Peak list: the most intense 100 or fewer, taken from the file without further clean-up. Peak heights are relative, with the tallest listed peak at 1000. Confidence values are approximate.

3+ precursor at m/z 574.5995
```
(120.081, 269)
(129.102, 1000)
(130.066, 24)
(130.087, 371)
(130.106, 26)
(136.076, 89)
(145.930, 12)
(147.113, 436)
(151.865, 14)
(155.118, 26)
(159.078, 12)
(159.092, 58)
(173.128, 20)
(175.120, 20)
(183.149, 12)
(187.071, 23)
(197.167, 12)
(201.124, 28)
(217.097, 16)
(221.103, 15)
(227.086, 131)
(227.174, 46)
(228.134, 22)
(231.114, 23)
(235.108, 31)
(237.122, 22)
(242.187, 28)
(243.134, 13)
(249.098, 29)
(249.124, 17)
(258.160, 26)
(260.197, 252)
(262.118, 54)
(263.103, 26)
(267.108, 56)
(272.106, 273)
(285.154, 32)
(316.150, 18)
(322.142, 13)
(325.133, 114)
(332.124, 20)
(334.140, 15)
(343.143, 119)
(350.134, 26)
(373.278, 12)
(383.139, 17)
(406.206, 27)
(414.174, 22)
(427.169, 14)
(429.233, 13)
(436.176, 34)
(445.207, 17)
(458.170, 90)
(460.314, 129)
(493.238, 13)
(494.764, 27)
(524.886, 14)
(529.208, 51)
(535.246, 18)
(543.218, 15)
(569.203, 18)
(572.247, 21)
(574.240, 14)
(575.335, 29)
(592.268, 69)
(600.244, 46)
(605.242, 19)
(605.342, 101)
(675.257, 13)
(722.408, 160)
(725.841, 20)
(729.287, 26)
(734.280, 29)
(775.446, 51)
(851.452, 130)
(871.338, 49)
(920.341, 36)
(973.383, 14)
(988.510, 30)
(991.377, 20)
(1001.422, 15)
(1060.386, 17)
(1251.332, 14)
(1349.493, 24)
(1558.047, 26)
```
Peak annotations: 147.113 is y1 | 260.197 is y2 | 373.278 is y3 | 460.314 is y4 | 722.408 is y6 | 851.452 is y7 | 988.510 is y8 | 494.764 is y8^2 | 725.841 is y12^2 | 272.106 is b2 | 343.143 is b3 | 458.170 is b4 | 605.242 is b5 | 734.280 is b6 | 871.338 is b7 | 436.176 is b7^2 | 675.257 is b11^2 | 129.102 is y1-H2O | 130.087 is y1-NH3 | 242.187 is y2-H2O | 325.133 is b3-H2O | 427.169 is b7-H2O^2 | 159.078 is int. AD-CO | 173.128 is int. SL-CO | 187.071 is int. AD | 201.124 is int. SL | 227.174 is int. LL | 235.108 is int. DF-CO | 249.098 is int. EH-H2O | 263.103 is int. DF | 267.108 is int. EH | 316.150 is int. DSL | 332.124 is int. FDS-H2O | 334.140 is int. ADF | 350.134 is int. FDS | 414.174 is int. FEH | 429.233 is int. DSLL | 529.208 is int. DFEH | 543.218 is int. FEHE | 120.081 is immonium F | 130.106 is y1-H2O isotope
Possible peptides:
* C(pyrocam)KADFEHEFDSLLK (confidence 0.75)

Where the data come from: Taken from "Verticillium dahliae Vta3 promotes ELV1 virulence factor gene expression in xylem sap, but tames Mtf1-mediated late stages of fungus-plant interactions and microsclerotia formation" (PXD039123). The sample derives from Verticillium dahliae JR2. The study examines how the transcription factor Vta3 of the tomato wilt fungus Verticillium dahliae controls virulence genes and the regulator Mtf1. For proteomics, GFP-Trap pull-downs from the wild type, a free-GFP strain and a Vta3-GFP strain tested whether Mtf1 co-purifies with Vta3. Recorded for this sample: strain: JR2; material: mycelium; medium: potato dextrose medium; time: 5 days growth; extract: GFP-Trap pull-down eluate. The peptides come from proteins digested with trypsin. Instrument of acquisition: Q Exactive HF. Note that fragments of known charge are reported as if singly charged.